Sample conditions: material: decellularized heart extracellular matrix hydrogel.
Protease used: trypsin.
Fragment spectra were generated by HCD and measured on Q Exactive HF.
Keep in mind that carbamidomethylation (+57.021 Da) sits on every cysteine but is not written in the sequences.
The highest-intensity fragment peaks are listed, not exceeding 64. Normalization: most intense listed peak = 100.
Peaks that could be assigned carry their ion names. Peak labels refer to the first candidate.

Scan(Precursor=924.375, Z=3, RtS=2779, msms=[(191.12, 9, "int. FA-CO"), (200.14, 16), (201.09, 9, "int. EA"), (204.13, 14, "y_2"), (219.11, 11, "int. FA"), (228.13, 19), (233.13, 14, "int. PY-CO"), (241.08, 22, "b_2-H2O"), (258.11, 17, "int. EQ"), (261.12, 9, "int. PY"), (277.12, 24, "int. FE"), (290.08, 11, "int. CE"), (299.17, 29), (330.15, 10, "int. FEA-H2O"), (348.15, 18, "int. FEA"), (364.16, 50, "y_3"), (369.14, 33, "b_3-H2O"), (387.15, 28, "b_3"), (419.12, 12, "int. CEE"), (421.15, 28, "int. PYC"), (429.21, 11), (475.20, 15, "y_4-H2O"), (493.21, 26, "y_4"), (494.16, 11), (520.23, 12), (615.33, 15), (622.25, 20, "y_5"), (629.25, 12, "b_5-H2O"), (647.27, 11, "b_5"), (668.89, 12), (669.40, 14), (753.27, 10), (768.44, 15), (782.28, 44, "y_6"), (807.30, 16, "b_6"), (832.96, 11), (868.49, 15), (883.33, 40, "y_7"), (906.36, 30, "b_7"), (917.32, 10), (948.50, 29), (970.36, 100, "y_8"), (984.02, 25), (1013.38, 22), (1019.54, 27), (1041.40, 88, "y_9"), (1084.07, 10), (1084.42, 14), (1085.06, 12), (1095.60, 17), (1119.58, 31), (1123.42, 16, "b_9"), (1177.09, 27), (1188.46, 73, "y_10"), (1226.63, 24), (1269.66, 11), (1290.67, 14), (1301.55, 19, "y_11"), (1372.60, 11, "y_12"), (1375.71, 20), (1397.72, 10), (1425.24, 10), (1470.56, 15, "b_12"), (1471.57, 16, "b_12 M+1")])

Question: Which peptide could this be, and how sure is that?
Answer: EEQPYCVGCFEALFASTCEECGK (99%)

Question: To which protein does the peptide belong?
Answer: Four and a half LIM domains 2 (FHL2, A0A5G2QC70), residues 23 to 45 (other genes whose proteins hold it: 9).

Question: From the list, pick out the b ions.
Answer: b3, b5, b6, b7, b9 and b12.

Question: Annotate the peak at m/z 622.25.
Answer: The peak at m/z 622.25 comes from y_5, that is, the last 5 residues (EECGK), charge 1+.